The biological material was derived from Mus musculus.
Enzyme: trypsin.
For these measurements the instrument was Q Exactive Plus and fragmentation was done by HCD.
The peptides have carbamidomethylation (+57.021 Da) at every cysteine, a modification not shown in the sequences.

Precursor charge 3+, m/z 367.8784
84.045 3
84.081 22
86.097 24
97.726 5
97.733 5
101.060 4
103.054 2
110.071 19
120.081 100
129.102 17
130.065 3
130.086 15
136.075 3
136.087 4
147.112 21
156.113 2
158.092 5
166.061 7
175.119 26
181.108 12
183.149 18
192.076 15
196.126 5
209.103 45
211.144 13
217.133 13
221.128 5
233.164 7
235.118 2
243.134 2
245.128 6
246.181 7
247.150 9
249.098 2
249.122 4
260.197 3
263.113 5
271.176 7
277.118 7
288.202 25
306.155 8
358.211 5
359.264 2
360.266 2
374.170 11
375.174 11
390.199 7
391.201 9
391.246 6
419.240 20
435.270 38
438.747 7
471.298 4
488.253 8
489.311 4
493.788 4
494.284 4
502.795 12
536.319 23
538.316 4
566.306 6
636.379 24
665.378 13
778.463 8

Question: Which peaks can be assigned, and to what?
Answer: 175.119 y1 | 288.202 y2 | 435.270 y3 | 536.319 y4 | 209.103 b2 | 306.155 b3 | 419.240 b4 | 566.306 b5 | 158.092 y1-NH3 | 271.176 y2-NH3 | 665.378 y5-H2O | 778.463 y6-H2O | 438.747 y7-NH3 2+ | 181.108 a2 | 391.246 a4 | 538.316 a5 | 183.149 int(PL-CO) | 211.144 int(PL) | 221.128 int(FT-CO) | 235.118 int(HP) | 249.122 int(FT) | 358.211 int(PLF) | 86.097 imm(L/I) | 110.071 imm(H) | 120.081 imm(F)

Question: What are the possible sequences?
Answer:
- AHPLFTFLR (confidence 99%)

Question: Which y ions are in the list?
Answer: y1, y2, y3 and y4.

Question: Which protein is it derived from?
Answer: Glutathione peroxidase 1 (Gpx1, P11352), residues 120 to 128.

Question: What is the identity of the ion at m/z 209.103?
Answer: At m/z 209.103 the ion is b2, which denotes the first 2 residues (AH), charge 1+.

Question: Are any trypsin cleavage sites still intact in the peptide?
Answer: None.